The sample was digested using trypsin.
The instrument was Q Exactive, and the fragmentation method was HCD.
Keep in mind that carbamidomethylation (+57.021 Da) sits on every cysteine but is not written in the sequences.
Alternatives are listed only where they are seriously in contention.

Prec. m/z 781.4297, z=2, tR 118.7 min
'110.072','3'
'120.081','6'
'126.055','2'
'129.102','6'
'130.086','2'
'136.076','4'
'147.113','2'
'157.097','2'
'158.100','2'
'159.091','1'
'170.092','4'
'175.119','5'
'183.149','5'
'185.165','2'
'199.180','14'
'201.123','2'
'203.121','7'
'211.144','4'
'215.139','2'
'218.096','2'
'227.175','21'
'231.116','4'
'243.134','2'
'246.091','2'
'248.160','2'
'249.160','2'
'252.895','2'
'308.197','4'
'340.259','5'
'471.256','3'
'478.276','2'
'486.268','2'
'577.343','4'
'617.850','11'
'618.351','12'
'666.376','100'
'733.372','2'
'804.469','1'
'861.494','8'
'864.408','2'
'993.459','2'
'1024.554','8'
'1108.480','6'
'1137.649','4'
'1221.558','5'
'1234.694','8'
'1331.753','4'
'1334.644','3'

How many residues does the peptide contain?
Residue count: 14.

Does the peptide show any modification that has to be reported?
No modification to report.

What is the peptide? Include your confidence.
- MVPPLYGNIVGFVR: 99%

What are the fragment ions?
* 120.081 = imm F
* 129.102 = VG-CO internal
* 136.076 = imm Y
* 157.097 = VG internal
* 175.119 = y(1)
* 183.149 = PL-CO internal
* 203.121 = a(2)
* 211.144 = PL internal
* 231.116 = b(2)
* 308.197 = PPL internal
* 471.256 = PPLY internal
* 478.276 = y(4)
* 577.343 = y(5)
* 617.850 = y(11)²⁺
* 618.351 = y(11)²⁺+i
* 666.376 = y(12)²⁺
* 804.469 = y(7)
* 861.494 = y(8)
* 1024.554 = y(9)
* 1137.649 = y(10)
* 1234.694 = y(11)
* 1331.753 = y(12)

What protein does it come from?
FAS1 domain-containing protein (NEMVEDRAFT_v1g957, A7SGF8), residues 144 to 157.

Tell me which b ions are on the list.
b2.

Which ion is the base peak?
The ion y(12)²⁺ gives the peak at m/z 666.376; it corresponds to the last 12 residues (PPLYGNIVGFVR), charge 2+.